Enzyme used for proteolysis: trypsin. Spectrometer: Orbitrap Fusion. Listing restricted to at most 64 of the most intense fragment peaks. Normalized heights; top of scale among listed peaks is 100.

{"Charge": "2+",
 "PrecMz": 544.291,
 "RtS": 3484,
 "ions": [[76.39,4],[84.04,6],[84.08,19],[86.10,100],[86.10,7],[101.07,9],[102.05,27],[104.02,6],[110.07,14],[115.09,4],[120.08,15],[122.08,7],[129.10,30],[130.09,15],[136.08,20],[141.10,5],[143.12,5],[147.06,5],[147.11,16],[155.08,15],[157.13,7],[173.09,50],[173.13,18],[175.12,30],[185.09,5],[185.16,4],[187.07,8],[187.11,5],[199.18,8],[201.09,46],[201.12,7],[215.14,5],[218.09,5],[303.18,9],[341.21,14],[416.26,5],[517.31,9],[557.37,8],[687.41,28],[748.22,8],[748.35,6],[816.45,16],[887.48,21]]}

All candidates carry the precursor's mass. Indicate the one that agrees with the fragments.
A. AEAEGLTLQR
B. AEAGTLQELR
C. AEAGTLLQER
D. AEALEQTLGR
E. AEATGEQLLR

Answer: A

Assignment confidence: very high
Assigned peaks: {"84.04": "imm(E-H2O)", "86.10": "imm(L/I)", "101.07": "imm(Q)", "102.05": "imm(E)", "173.09": "a2", "175.12": "y1", "187.07": "internal EG", "201.09": "b2", "215.14": "internal LT", "303.18": "y2", "416.26": "y3", "517.31": "y4", "687.41": "y6", "816.45": "y7", "887.48": "y8"}